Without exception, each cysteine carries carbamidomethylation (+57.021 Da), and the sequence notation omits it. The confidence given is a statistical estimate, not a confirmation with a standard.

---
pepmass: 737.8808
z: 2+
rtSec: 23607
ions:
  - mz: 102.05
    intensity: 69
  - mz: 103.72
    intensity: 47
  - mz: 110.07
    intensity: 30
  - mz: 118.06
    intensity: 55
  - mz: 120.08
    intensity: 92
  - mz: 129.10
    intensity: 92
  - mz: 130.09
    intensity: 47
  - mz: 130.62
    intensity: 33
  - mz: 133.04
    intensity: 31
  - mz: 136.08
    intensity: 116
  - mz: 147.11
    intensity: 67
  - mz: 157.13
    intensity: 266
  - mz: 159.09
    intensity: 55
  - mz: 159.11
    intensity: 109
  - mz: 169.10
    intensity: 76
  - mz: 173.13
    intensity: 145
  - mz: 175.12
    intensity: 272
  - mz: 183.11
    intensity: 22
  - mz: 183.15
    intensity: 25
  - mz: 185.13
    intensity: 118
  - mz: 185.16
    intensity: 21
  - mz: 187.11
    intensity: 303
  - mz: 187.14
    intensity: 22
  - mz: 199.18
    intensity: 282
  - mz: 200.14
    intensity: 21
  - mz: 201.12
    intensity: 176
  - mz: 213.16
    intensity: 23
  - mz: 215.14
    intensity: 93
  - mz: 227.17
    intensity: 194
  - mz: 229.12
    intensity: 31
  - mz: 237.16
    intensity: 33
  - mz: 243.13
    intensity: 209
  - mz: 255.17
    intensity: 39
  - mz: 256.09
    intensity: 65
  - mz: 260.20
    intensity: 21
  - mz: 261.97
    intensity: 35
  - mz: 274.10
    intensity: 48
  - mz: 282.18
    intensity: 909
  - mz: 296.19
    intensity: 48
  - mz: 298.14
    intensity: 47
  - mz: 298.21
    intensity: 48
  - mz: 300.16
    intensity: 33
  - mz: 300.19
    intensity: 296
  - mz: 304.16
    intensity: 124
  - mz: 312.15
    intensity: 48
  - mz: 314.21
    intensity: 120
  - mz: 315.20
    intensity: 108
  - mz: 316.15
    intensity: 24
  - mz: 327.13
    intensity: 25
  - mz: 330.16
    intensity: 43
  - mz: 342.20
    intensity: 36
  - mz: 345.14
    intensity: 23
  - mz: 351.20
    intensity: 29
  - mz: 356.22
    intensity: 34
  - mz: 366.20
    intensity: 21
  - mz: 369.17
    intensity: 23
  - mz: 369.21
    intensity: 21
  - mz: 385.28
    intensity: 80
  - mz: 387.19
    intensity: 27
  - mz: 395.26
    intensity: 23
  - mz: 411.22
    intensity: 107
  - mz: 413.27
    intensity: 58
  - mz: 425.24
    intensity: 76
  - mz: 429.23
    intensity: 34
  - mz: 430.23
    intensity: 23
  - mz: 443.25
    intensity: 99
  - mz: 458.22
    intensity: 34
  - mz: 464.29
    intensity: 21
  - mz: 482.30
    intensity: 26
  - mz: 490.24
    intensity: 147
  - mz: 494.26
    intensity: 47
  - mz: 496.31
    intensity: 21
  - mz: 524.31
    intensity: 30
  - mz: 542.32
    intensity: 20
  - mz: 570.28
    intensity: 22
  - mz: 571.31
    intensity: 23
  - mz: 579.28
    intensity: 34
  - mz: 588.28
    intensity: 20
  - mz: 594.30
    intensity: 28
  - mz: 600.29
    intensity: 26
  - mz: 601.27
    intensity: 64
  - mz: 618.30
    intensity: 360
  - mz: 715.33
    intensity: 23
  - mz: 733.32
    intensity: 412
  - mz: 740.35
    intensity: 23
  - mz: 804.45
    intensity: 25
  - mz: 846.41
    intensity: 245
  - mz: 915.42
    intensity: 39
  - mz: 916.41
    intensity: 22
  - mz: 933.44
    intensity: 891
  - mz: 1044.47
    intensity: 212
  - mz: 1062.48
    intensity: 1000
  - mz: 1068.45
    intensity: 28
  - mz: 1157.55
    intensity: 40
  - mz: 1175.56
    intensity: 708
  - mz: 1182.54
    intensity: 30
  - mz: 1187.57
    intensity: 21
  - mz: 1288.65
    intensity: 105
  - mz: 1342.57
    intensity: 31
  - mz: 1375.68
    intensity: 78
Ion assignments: 102.05 [immonium E], 159.09 [immonium W], 159.11 [a2], 169.10 [b2-H2O], 173.13 [SI-CO internal], 175.12 [y1], 183.11 [SI-H2O internal], 187.11 [b2], 199.18 [IL-CO internal], 201.12 [SI internal], 215.14 [LE-CO internal], 227.17 [IL internal], 229.12 [LD internal], 243.13 [LE internal], 282.18 [b3-H2O], 296.19 [SIL-H2O internal], 298.14 [SLD-H2O internal], 300.19 [b3], 304.16 [y2], 312.15 [LES-H2O internal], 314.21 [SIL internal], 316.15 [SLD internal], 330.16 [LES internal], 356.22 [ILE internal], 385.28 [a4], 395.26 [b4-H2O], 413.27 [b4], 443.25 [SILE internal], 490.24 [y3], 524.31 [b5-H2O], 542.32 [b5], 579.28 [y9-H2O^2], 588.28 [y9^2], 600.29 [y4-H2O], 601.27 [y4-NH3], 618.30 [y4], 733.32 [y5], 846.41 [y6], 915.42 [y7-H2O], 916.41 [y7-NH3], 933.44 [y7], 1044.47 [y8-H2O], 1062.48 [y8], 1157.55 [y9-H2O], 1175.56 [y9], 1288.65 [y10], 1375.68 [y11]
Suggested sequence: VSILESLDQWER
Match confidence: 99%
Modifications: none | Molecular formula: C65H103N17O22 | Explained intensity: 78% | Bonds covered: 11 of 11 | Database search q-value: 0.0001 | Precursor neutral mass: 1473.747 Da | Stretches of unproven order: none
Another precursor seems to contribute: AIDSAILALCLDDVGHDDPAK [z=3] - 147.11 [y1], 185.13 [b2], 300.16 [b3], 315.20 [y3], 387.19 [b4], 430.23 [y4], 458.22 [b5], 571.31 [b6], 1068.45 [y10]

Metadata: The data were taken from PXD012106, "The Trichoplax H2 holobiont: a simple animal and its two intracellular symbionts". The sample material stems from Trichoplax sp. H2. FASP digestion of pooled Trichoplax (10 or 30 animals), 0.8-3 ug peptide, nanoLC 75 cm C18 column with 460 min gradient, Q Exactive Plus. Conditions of this sample: material: whole animals. For digestion, trypsin was used. Precursors were fragmented using HCD.